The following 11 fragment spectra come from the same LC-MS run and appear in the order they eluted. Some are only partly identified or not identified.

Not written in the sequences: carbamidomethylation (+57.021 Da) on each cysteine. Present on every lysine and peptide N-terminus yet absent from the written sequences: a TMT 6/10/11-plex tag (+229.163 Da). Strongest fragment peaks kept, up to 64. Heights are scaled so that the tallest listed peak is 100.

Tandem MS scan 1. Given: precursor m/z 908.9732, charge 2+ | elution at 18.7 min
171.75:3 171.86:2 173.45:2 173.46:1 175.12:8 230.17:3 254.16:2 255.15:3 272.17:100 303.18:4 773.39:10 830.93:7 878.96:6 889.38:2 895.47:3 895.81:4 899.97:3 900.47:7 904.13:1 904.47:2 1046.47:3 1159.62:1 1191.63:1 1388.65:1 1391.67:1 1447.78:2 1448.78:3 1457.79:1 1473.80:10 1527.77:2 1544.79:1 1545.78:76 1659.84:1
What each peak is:
| m/z | ion |
|---|---|
| 272.17 | y2 |
| 1545.78 | b9 |
| 773.39 | b9²⁺ |
| 175.12 | y1 |
| 900.47 | prec-NH3²⁺ |
| 230.17 | intact tag |
| 255.15 | y2-NH3 |
| 899.97 | prec-H2O²⁺ |
| 1527.77 | b9-H2O |
| 254.16 | y2-H2O |
| 889.38 | b5 |
Ranked matches:
  SYEEELAKDPR with a sodium ion in place of a proton (+21.982 Da) (unlocalised) (long shot)

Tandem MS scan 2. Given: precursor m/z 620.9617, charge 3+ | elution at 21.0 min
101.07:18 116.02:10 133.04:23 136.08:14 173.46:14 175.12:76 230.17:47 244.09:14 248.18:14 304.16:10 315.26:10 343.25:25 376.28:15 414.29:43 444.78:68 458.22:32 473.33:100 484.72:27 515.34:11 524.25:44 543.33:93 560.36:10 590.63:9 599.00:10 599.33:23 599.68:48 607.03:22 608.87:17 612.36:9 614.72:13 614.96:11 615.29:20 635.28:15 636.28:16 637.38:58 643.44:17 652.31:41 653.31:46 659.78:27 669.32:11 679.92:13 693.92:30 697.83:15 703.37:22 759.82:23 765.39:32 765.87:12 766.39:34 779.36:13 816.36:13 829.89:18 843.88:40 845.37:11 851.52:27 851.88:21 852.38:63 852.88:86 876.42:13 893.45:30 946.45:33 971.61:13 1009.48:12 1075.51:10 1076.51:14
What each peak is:
| m/z | ion |
|---|---|
| 543.33 | b3 |
| 175.12 | y1 |
| 230.17 | intact tag |
| 524.25 | y4 |
| 414.29 | b2 |
| 652.31 | y5 |
| 765.39 | y6 |
| 893.45 | y7 |
| 659.78 | y10²⁺ |
| 343.25 | b1 |
| 759.82 | y12²⁺ |
| 133.04 | C(cam) immonium |
| 703.37 | b4 |
| 615.29 | prec-NH3³⁺ |
| 101.07 | Q immonium |
| 635.28 | y5-NH3 |
| 136.08 | Y immonium |
| 876.42 | y7-NH3 |
| 614.96 | prec-H2O³⁺ |
| 515.34 | a3 |
| 304.16 | y2 |
| 315.26 | a1 |
Ranked matches:
  LAECQDQLQGYER with a sodium ion in place of a proton (+21.982 Da) (unlocalised) (very likely)

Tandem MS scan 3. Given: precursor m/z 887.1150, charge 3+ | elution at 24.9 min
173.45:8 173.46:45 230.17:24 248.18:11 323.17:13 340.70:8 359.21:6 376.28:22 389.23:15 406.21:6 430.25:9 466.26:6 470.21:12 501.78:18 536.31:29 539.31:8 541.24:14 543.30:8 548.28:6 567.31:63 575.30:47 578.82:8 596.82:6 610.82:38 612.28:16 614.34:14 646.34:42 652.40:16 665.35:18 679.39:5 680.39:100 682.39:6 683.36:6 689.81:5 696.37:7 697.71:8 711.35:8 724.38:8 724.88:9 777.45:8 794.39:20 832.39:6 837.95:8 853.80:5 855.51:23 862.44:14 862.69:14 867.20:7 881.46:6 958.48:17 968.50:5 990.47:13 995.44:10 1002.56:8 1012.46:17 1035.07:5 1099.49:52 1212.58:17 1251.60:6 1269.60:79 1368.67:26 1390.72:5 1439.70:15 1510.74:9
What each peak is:
| m/z | ion |
|---|---|
| 680.39 | b4 |
| 1269.60 | y8 |
| 567.31 | b3 |
| 1099.49 | y6 |
| 575.30 | b9²⁺ |
| 646.34 | b11²⁺ |
| 610.82 | b10²⁺ |
| 536.31 | y2 |
| 1368.67 | y9 |
| 230.17 | intact tag |
| 376.28 | y1 |
| 794.39 | y4 |
| 501.78 | b8²⁺ |
| 665.35 | y3 |
| 1012.46 | y5 |
| 958.48 | y16-CH4SO²⁺ |
| 1212.58 | y7 |
| 652.40 | a4 |
| 389.23 | b5²⁺ |
| 1439.70 | y10 |
| 541.24 | y6-H2O²⁺ |
| 990.47 | y16²⁺ |
| 323.17 | int(PPGA) |
| 470.21 | int(PPGAM[+15.9949]) |
| 995.44 | y5-NH3 |
| 430.25 | b2 |
| 724.88 | b13²⁺ 13C |
| 1510.74 | y11 |
| 1002.56 | b8 |
| 777.45 | b5 |
| 724.38 | b13²⁺ |
| 711.35 | y10-H2O²⁺ |
| 340.70 | b4²⁺ |
| 539.31 | a3 |
| 1251.60 | y8-H2O |
| 466.26 | b7²⁺ |
| 359.21 | b1 |
Ranked matches:
  EAHLPPGAM[+15.9949]AAVGLSW[+31.9898]EECK (very likely)

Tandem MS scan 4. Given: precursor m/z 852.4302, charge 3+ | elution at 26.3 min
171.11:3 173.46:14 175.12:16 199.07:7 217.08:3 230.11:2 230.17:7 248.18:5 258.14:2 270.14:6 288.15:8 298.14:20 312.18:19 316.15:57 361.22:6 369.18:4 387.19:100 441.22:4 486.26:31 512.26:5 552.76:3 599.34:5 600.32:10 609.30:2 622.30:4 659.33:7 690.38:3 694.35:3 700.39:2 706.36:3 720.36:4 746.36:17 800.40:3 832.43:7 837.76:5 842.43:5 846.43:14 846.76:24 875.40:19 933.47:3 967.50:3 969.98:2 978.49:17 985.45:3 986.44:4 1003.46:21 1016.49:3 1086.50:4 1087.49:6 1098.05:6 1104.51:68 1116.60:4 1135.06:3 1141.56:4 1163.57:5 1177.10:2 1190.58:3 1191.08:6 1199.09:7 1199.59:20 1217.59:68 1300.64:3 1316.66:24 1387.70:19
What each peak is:
| m/z | ion |
|---|---|
| 846.76 | prec-NH3³⁺ |
| 175.12 | y1 |
| 846.43 | prec-H2O³⁺ |
| 230.17 | intact tag |
| 1098.05 | b16²⁺ |
| 361.22 | y3 |
| 720.36 | b9²⁺ |
| 1116.60 | y10 |
| 1141.56 | b17²⁺ |
| 622.30 | b4 |
| 690.38 | y6 |
| 967.50 | y15²⁺ |
| 1135.06 | y18²⁺ |
| 933.47 | b13²⁺ |
Ranked matches:
  GPTDCGWGKPISESLESVR and a sodium ion in place of a proton (+21.982 Da), position not fixed by the fragments (toss-up)

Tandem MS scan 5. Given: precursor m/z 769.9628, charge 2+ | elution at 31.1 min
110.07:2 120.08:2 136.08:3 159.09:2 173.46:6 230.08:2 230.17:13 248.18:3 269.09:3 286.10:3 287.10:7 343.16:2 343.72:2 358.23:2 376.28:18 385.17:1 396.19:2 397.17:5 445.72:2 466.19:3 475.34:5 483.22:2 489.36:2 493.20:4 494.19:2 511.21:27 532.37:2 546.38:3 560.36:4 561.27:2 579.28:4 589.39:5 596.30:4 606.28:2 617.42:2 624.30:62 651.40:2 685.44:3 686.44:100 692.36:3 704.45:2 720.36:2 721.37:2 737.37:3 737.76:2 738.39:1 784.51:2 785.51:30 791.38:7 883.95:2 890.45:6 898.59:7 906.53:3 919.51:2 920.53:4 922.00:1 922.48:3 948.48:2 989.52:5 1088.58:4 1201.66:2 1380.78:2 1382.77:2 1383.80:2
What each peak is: no assignments
Ranked matches: unknown

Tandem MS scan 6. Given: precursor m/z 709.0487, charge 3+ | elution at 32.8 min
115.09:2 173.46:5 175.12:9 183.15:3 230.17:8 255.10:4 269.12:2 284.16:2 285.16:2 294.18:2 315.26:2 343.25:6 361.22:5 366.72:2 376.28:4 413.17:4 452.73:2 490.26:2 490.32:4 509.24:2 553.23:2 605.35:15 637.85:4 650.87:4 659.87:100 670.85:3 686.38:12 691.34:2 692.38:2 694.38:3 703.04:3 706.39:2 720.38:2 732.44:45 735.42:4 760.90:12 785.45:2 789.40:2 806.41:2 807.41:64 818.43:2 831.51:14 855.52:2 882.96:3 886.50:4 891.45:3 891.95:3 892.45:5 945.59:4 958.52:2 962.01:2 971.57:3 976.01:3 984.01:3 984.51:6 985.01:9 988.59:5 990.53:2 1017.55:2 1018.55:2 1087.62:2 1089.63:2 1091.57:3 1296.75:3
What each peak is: no assignments
Ranked matches: none found

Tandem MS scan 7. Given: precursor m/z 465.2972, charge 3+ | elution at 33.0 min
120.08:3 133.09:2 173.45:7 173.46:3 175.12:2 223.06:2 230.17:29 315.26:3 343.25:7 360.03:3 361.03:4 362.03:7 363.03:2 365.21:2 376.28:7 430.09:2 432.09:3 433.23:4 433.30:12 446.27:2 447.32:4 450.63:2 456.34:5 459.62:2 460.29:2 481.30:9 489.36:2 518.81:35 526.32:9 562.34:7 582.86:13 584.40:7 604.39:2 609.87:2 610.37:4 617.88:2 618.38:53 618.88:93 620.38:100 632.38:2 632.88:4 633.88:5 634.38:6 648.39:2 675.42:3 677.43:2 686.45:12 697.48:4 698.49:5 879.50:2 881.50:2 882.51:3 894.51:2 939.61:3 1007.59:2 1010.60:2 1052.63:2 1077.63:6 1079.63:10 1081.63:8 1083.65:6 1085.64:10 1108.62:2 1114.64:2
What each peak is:
| m/z | ion |
|---|---|
| 230.17 | intact tag |
| 433.30 | y2 |
| 526.32 | y7²⁺ |
| 343.25 | b1 |
| 376.28 | y1 |
| 584.40 | b3 |
| 456.34 | b2 |
| 697.48 | b4 |
| 315.26 | a1 |
| 459.62 | prec-NH3³⁺ |
Ranked matches:
  IIQLIEGK plus a sodium ion in place of a proton (+21.982 Da), site not determined (toss-up)

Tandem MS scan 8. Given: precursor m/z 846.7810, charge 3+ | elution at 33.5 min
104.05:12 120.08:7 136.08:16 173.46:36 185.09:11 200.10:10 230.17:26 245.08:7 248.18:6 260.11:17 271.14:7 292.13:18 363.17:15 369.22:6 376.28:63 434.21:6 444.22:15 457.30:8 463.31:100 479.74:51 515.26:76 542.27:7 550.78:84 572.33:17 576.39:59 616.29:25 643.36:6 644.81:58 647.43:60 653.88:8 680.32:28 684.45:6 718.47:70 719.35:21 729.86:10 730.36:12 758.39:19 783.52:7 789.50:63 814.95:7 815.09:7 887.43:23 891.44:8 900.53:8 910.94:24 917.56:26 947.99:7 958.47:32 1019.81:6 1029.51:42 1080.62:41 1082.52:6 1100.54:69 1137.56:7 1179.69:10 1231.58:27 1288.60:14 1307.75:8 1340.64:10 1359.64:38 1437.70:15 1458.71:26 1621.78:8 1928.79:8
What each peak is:
| m/z | ion |
|---|---|
| 463.31 | y2 |
| 718.47 | y5 |
| 1100.54 | b9 |
| 376.28 | y1 |
| 789.50 | y6 |
| 647.43 | y4 |
| 576.39 | y3 |
| 1029.51 | b8 |
| 1080.62 | y8 |
| 1359.64 | b12 |
| 958.47 | b7 |
| 1231.58 | b10 |
| 917.56 | y7 |
| 1458.71 | b13 |
| 230.17 | intact tag |
| 887.43 | b6 |
| 758.39 | b5 |
| 292.13 | int(YQ) |
| 260.11 | int(AMG) |
| 572.33 | b3 |
| 136.08 | Y immonium |
| 363.17 | int(YQA) |
| 1288.60 | b11 |
| 104.05 | M immonium |
| 200.10 | int(QA) |
| 1179.69 | y9 |
| 457.30 | b2 |
| 1307.75 | y11 |
| 1621.78 | b14 |
| 900.53 | y7-NH3 |
| 245.08 | int(DE) |
| 271.14 | int(QAA) |
| 1082.52 | b9-H2O |
| 434.21 | int(YQAA) |
| 643.36 | b4 |
Ranked matches:
  NIN[+0.9840]ADEAAAMGAVYQAAALSK (very likely)
  N[+0.9840]INADEAAAMGAVYQAAALSK (long shot)
The site of the modification is ambiguous.

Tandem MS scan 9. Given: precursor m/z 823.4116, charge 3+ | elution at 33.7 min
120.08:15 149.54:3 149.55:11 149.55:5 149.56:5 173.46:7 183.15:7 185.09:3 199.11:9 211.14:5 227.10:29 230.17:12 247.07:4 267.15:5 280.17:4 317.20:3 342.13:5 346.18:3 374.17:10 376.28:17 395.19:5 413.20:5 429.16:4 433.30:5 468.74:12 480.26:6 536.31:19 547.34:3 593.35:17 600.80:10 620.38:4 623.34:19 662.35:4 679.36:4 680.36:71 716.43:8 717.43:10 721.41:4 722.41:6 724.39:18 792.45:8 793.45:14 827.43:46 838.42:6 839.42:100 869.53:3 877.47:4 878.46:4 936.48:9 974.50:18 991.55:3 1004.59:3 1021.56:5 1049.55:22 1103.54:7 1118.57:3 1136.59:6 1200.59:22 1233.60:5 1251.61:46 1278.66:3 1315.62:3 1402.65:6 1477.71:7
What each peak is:
| m/z | ion |
|---|---|
| 839.42 | b5 |
| 680.36 | y4 |
| 827.43 | y5 |
| 1251.61 | b9 |
| 1049.55 | b7 |
| 623.34 | y3 |
| 536.31 | y2 |
| 974.50 | y6 |
| 724.39 | b4 |
| 593.35 | b3 |
| 376.28 | y1 |
| 120.08 | F immonium |
| 230.17 | intact tag |
| 936.48 | b6 |
| 1103.54 | y7 |
| 183.15 | int(PI-CO) |
| 480.26 | b2 |
| 1136.59 | b8 |
| 1233.60 | b9-H2O |
| 211.14 | int(PI) |
| 413.20 | int(DPIS) |
| 1021.56 | a7 |
| 247.07 | int(MD) |
| 662.35 | y4-H2O |
| 1118.57 | b8-H2O |
| 317.20 | b1 |
Ranked matches:
  SYLMDPISDP[+15.9949]EFFGSCK with an M+1 precursor (very likely)

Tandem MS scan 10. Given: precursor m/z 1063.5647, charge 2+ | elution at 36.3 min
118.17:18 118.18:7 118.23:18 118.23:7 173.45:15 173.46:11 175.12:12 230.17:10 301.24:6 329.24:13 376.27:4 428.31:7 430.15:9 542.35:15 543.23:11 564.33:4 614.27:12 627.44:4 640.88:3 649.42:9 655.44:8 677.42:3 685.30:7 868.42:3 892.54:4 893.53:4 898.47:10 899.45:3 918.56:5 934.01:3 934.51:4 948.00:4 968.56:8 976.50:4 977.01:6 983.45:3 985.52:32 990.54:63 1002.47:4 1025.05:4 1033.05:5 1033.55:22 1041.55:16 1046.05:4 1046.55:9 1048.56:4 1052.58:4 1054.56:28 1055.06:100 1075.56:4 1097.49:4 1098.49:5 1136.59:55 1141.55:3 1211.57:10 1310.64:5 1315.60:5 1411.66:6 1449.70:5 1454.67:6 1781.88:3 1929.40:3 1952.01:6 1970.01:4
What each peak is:
| m/z | ion |
|---|---|
| 1055.06 | prec-NH3²⁺ |
| 990.54 | b7 |
| 1136.59 | y10 |
| 1054.56 | prec-H2O²⁺ |
| 542.35 | b3 |
| 329.24 | b1 |
| 175.12 | y1 |
| 230.17 | intact tag |
| 655.44 | b4 |
| 428.31 | b2 |
| 1454.67 | y13-NH3 |
| 1952.01 | b16 |
| 301.24 | a1 |
| 627.44 | a4 |
| 899.45 | y16²⁺ |
Ranked matches:
  VVNLPTDLFNSVMNVGR with a sodium ion in place of a proton (+21.982 Da); the site is not settled (toss-up)

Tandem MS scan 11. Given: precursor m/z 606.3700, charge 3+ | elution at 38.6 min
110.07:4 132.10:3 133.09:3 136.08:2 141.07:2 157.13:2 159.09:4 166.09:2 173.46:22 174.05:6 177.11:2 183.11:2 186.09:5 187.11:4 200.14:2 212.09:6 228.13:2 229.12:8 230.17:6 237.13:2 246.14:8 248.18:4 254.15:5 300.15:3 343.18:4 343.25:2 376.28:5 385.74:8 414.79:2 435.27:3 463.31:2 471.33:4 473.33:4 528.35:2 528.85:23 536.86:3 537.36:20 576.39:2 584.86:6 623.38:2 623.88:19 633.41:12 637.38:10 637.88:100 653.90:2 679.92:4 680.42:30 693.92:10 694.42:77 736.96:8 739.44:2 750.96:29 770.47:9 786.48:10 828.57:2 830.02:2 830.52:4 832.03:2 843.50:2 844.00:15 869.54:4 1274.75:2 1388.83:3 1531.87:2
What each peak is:
| m/z | ion |
|---|---|
| 637.88 | b6²⁺ |
| 694.42 | b7²⁺ |
| 750.96 | b8²⁺ |
| 528.85 | b5²⁺ |
| 786.48 | b9²⁺ |
| 246.14 | y2 |
| 229.12 | y2-NH3 |
| 230.17 | intact tag |
| 186.09 | int(AN) |
| 471.33 | b4²⁺ |
| 159.09 | W immonium |
| 132.10 | y1 |
| 300.15 | y3-NH3 |
| 414.79 | b3²⁺ |
| 828.57 | b3 |
| 843.50 | b10²⁺ |
| 228.13 | y2-H2O |
| 1274.75 | b6 |
Ranked matches:
  KQLLDW[+31.9898]LLANL (very likely)

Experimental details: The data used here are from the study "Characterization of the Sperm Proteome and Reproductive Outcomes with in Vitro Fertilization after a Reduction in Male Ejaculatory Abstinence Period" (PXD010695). Sample origin: Homo sapiens. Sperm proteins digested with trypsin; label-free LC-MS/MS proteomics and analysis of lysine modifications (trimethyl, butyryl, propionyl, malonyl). Conditions of this sample: material: sperm from semen; clinical group: normal. Cleaved with trypsin. Note that the data were acquired on Orbitrap Fusion with HCD fragmentation.